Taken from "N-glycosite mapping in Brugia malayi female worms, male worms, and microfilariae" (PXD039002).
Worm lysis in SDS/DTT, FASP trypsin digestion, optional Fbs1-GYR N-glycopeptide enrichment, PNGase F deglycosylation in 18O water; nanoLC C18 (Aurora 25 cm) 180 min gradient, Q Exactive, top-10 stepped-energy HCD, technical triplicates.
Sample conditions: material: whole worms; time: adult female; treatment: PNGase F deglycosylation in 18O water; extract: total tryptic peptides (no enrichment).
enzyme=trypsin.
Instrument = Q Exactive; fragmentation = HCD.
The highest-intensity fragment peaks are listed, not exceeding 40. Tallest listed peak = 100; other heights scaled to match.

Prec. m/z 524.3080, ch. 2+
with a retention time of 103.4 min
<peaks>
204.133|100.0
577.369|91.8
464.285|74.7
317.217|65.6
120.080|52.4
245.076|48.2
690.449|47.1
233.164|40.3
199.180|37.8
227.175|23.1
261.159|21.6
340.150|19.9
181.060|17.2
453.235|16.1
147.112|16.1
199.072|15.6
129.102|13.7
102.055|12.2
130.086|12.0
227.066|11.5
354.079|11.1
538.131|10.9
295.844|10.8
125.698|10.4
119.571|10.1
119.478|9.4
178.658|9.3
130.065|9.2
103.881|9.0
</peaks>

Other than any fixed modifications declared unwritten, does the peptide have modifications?
No, none to report.

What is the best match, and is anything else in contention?
#1 EDLLLFLGK - firm, 99%

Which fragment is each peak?
102.055,a1
120.080,imm(F)
129.102,y1-H2O
130.086,y1-NH3
147.112,y1
199.180,internal LL-CO
204.133,y2
227.066,b2-H2O
227.175,internal LL
233.164,internal LF-CO
245.076,b2
261.159,internal LF
317.217,y3
340.150,b3-H2O
453.235,b4-H2O
464.285,y4
577.369,y5
690.449,y6

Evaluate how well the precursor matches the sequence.
Taking 524.3079 as the calculated m/z, the error equals +0.2 ppm.

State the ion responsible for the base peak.
mz=204.133; ion=y2; description=the last 2 residues (GK), charge 1+

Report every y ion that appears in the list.
y1, y2, y3, y4, y5 and y6.

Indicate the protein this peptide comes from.
Zinc finger CCCH domain-containing protein 14 (bma-sut-2, A0A0K0JQA8), residues 50 to 58.